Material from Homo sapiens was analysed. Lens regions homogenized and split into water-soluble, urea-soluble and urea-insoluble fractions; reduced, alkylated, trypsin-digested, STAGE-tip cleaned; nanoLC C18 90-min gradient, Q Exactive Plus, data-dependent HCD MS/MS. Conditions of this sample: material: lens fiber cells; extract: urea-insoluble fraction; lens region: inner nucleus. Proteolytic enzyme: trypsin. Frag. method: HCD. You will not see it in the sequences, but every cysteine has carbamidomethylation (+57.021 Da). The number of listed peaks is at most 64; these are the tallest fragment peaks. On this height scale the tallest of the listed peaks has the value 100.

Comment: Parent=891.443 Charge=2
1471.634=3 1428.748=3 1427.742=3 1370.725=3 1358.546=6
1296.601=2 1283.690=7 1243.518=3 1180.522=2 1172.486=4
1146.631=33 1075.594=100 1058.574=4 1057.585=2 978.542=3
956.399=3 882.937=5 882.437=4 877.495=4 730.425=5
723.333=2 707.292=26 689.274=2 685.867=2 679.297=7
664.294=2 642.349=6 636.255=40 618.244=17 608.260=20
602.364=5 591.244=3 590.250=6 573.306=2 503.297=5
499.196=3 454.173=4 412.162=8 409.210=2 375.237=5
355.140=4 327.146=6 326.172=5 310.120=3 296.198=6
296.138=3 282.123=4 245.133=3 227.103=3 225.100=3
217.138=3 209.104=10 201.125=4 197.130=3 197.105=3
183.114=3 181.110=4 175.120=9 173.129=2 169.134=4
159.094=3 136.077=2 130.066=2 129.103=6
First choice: no confident match
Neutral mass: 1780.871 Da